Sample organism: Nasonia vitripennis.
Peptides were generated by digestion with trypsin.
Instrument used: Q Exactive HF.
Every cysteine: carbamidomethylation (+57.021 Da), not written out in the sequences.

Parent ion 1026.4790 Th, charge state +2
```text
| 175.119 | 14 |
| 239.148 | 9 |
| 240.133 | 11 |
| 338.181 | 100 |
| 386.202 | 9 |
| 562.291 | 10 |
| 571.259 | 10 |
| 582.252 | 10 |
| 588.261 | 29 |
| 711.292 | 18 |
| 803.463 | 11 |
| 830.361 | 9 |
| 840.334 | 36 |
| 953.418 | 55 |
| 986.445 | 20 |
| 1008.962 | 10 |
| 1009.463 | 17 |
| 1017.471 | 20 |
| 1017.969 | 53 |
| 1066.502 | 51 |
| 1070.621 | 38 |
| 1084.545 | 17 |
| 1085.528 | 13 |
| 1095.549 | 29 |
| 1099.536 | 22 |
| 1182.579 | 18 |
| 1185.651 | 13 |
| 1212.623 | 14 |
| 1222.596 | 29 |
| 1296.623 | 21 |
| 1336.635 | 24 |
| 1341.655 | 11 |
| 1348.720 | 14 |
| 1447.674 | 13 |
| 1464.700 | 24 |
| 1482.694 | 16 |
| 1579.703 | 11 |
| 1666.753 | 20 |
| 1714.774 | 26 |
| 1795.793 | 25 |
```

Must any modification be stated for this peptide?
No, nothing to report.

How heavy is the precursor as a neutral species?
2050.943 Da [(m/z − 1.00728) × 2].

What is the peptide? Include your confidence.
KQESDQNGVIIEEEDYR
How sure: 0.99

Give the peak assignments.
175.119: y1; 338.181: y2; 582.252: y4; 711.292: y5; 840.334: y6; 953.418: y7; 1066.502: y8; 1222.596: y10; 1336.635: y11; 1464.700: y12; 1666.753: y14; 1795.793: y15; 386.202: b3; 588.261: b5; 830.361: b7; 986.445: b9; 1099.536: b10; 1212.623: b11; 1341.655: b12; 1714.774: b15; 1447.674: y12-NH3; 239.148: b2-H2O; 240.133: b2-NH3; 1017.471: precursor-H2O++; 1017.969: precursor-NH3++

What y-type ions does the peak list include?
y1, y2, y4, y5, y6, y7, y8, y10, y11, y12, y14 and y15.

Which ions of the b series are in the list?
b3, b5, b7, b9, b10, b11, b12 and b15.

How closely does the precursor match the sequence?
With a calculated m/z of 1026.4794, the error comes to -0.4 ppm.